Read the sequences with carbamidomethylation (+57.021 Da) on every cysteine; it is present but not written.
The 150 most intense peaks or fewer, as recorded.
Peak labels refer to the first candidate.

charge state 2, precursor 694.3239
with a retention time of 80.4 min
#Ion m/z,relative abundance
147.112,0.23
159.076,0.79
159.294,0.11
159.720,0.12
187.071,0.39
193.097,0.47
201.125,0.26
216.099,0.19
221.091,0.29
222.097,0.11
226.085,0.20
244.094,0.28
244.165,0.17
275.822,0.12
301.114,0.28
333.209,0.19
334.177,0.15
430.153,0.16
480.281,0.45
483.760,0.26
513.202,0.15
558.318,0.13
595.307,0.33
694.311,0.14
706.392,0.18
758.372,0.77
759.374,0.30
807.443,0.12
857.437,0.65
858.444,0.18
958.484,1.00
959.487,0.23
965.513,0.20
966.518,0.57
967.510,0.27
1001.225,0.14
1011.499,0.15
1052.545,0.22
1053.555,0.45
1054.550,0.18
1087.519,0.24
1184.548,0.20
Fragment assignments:
- y1, 147.112
- y3, 333.209
- y4, 480.281
- y5, 595.307
- y6, 758.372
- y7, 857.437
- y8, 958.484
- y9, 1087.519
- b2, 187.071
- b3, 301.114
- b4, 430.153
- y10-NH3, 1184.548
- b5-H2O, 513.202
- a2, 159.076
- internal-TV, 201.125
- internal-NE-CO, 216.099
- internal-NE, 244.094
- internal-FSV, 334.177
- y6+i, 759.374
- y7+i, 858.444
- y8+i, 959.487
Candidate: DANETVYDFSVK [high]
Mods: none; Precursor error: +2.1 ppm; Bond coverage: 9 of 11; Stretches of unproven order: D1-A2, S10-V11

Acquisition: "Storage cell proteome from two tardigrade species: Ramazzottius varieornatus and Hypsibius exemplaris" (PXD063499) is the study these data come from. Species in the dataset: Ramazzottius varieornatus and Hypsibius exemplaris. Recorded for this sample: material: storage cells; treatment: starved 48 h. Proteins were proteolysed with trypsin. Which instrument and fragmentation? Orbitrap Exploris 480 and HCD.